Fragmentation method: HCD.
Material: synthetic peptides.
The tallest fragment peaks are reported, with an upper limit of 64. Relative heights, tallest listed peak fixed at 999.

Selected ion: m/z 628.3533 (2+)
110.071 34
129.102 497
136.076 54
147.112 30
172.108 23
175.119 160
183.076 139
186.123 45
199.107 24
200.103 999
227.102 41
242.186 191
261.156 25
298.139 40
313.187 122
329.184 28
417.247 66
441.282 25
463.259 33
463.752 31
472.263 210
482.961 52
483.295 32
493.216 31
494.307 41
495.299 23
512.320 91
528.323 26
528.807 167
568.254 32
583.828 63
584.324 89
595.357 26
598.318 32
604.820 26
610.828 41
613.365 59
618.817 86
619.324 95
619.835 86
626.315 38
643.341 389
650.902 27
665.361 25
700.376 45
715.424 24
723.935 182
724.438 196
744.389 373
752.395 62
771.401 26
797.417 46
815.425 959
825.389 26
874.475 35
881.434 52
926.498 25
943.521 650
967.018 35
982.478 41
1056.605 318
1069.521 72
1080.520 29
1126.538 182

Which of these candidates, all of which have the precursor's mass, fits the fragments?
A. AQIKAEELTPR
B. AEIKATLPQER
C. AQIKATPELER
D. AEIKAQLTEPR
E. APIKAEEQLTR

Choice C, AQIKATPELER. Matched ions (b and y): 11 for A, 2 for B, 14 for C, 2 for D and 1 for E.

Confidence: 0.99
Peak labels:
m/z 200.103: b2
m/z 815.425: y7
m/z 943.521: y8
m/z 643.341: y5
m/z 744.389: y6
m/z 1056.605: y9
m/z 472.263: y8(2+)
m/z 242.186: int IK
m/z 528.807: y9(2+)
m/z 175.119: y1
m/z 183.076: b2-17
m/z 313.187: b3
m/z 512.320: b5
m/z 584.324: y10-17(2+)
m/z 619.835: precursor-17(2+)
m/z 417.247: y3
m/z 583.828: y10-18(2+)
m/z 613.365: b6
m/z 797.417: y7-18
m/z 227.102: int PE
m/z 494.307: b5-18
m/z 626.315: y5-17
m/z 463.259: y8-18(2+)
m/z 463.752: y8-17(2+)
m/z 595.357: b6-18
m/z 441.282: b4
m/z 926.498: y8-17
m/z 199.107: int TP
m/z 172.108: a2